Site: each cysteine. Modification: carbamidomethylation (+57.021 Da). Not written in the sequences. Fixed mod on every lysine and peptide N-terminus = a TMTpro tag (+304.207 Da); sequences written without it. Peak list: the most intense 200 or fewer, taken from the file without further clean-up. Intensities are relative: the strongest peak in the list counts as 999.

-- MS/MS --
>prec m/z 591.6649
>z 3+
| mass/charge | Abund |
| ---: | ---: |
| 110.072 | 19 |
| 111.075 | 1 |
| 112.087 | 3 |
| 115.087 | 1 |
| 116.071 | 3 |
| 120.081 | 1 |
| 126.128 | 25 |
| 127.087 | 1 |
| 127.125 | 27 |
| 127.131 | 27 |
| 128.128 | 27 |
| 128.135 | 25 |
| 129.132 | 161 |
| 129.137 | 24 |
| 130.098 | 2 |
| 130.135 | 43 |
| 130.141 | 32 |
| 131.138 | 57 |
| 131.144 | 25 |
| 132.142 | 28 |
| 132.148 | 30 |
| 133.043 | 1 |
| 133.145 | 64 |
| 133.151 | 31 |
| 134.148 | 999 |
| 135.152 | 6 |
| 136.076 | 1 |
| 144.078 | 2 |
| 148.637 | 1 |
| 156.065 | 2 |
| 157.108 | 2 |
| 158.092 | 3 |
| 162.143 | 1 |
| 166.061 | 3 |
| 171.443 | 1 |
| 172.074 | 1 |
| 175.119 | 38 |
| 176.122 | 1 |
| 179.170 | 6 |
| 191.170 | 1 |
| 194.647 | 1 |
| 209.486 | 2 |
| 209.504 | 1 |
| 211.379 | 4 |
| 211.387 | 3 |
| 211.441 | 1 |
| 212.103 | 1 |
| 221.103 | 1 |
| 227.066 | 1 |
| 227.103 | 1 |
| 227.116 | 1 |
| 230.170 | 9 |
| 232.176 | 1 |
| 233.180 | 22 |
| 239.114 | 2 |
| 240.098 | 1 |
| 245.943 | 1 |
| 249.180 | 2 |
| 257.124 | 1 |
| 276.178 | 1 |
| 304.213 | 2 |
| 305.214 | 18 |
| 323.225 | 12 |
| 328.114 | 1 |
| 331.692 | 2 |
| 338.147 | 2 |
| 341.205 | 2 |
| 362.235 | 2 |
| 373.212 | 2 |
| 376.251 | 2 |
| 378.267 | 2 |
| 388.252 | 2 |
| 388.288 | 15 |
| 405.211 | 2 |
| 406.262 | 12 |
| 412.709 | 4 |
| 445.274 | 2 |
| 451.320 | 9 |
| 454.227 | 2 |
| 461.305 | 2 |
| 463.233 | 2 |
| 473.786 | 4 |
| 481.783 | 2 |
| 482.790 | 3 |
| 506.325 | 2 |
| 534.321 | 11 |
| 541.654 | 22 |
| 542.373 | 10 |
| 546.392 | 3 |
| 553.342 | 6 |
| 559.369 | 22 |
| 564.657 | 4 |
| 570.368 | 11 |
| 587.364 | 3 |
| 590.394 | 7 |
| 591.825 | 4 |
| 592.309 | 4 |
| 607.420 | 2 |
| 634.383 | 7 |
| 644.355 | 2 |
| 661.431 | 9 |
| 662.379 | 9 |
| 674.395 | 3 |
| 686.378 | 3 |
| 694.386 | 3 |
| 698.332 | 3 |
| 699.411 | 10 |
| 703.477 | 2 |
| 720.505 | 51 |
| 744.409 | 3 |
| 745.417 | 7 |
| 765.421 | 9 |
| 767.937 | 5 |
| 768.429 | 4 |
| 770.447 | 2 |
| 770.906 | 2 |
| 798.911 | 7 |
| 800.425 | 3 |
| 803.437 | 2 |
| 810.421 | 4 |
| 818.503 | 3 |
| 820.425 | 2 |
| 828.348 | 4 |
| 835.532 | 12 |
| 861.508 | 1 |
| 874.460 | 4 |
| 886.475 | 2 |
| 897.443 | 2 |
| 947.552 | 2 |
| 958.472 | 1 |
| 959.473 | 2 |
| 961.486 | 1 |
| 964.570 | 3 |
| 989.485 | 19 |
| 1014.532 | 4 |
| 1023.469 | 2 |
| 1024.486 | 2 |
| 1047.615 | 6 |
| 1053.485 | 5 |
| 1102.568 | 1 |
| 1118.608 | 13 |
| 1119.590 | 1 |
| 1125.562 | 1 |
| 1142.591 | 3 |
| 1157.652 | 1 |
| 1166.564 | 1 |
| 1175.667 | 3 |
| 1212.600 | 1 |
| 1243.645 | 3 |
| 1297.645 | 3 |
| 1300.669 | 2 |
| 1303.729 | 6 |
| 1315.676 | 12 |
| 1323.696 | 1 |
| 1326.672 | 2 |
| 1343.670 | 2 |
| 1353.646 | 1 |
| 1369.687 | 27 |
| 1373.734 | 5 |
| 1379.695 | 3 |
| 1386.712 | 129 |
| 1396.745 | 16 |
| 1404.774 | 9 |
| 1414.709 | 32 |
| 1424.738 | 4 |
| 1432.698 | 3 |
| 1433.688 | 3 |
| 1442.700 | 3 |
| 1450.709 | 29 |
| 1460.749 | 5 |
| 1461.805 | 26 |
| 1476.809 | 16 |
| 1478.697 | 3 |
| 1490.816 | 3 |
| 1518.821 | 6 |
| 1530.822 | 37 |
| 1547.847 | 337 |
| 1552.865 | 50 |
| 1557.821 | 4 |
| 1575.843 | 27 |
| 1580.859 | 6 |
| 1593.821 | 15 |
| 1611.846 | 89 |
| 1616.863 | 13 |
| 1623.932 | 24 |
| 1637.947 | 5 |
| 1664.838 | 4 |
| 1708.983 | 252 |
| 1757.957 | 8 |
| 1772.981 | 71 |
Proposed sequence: TQQM[Oxidation]EDLKR
Conf.: 75%
Measured neutral mass: 1771.973 Da
Peaks accounted for: tag reporter at 134.148, tag reporter at 129.132, parent at 1772.981, tag reporter at 133.145, tag reporter at 131.138, y3 at 720.505, tag reporter at 130.135, y1 at 175.119, tag reporter at 130.141, tag reporter at 133.151, tag reporter at 132.148, tag reporter at 132.142, tag reporter at 127.125, tag reporter at 127.131, tag reporter at 128.128, tag reporter at 131.144, tag reporter at 128.135, tag reporter at 126.128, tag reporter at 129.137, b6-CH4SO at 989.485, cleaved tag at 305.214, y4 at 835.532, b1 at 406.262, b2 at 534.321, b3 at 662.379, a3 at 634.383, b4-CH4SO at 745.417, tag reporter at 135.152, b8-H2O at 1580.859, y8-CH4SO at 1303.729, y6-CH4SO at 1047.615, b6 at 1053.485, b5-CH4SO at 874.460, y5-H2O++ at 473.786, y1-NH3 at 158.092, y5++ at 482.790, y7-CH4SO at 1175.667, immonium R-NH3 at 112.087, y5 at 964.570, y4-NH3 at 818.503, y3-NH3 at 703.477, a2 at 506.325, a1 at 378.267, y1-H2O at 157.108, y5-NH3 at 947.552, y2++ at 304.213, y2 at 607.420, y1 13C at 176.122, b7 at 1166.564, b7-CH4SO at 1102.568

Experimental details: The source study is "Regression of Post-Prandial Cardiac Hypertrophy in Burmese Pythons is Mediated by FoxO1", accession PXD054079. Taxon: Python bivittatus. The study asks how post-prandial cardiac hypertrophy in Burmese pythons regresses during fasting after a meal. Python ventricular tissue from several feeding timepoints (2 pythons per timepoint, 2 preparations per ventricle) was profiled by TMT-based proteomics alongside transcriptomics, and FoxO1 function was tested in cultured cardiomyocytes treated with post-fed python plasma. Protease used: trypsin. The instrument in this experiment was Q Exactive HF-X. Processing: isotope clusters collapsed and converted to charge 1; other peaks left as measured.